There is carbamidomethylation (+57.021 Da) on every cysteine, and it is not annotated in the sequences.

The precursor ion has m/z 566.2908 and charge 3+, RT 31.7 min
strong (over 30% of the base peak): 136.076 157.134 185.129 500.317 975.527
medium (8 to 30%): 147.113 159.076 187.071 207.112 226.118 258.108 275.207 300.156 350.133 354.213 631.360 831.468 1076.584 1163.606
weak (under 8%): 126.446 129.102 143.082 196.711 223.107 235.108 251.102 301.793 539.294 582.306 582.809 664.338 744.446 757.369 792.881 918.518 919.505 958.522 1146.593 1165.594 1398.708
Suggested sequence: LADAYSTGSSLMPQKK
P(correct): 0.99
Alternative assignments: none
Mods: none
Monoisotopic mass: 1695.8502 Da
Precursor error: +0.2 ppm
Explained intensity: 90%
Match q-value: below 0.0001
Source protein: argininosuccinate lyase (SMACR_03590, A0A8S9A7M6)
Position in protein: 279-294
Measured neutral mass: 1695.851 Da
Fragment assignments: 147.113 -> y1, 275.207 -> y2, 500.317 -> y4, 631.360 -> y5, 744.446 -> y6, 831.468 -> y7, 918.518 -> y8, 975.527 -> y9, 1076.584 -> y10, 1163.606 -> y11, 582.306 -> y11(2+), 185.129 -> b2, 300.156 -> b3, 129.102 -> y1-18, 1146.593 -> y11-17, 157.134 -> a2, 159.076 -> internal-TG, 187.071 -> internal-AD, 207.112 -> internal-AY-28, 223.107 -> internal-YS-28, 226.118 -> internal-PQ, 235.108 -> internal-AY, 251.102 -> internal-YS, 258.108 -> internal-ADA, 350.133 -> internal-DAY, 354.213 -> internal-PQK, 136.076 -> imm Y

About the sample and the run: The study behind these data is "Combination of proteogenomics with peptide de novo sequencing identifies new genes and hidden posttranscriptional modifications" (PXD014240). The material is from Sordaria macrospora. Sample details: strain: R19027 (wild type); genotype: wild type; genome: PRJNA391581; material: mycelium; time: 7 days; medium: BMM liquid medium; method: trypsin digestion, pH 8. The protease used was trypsin.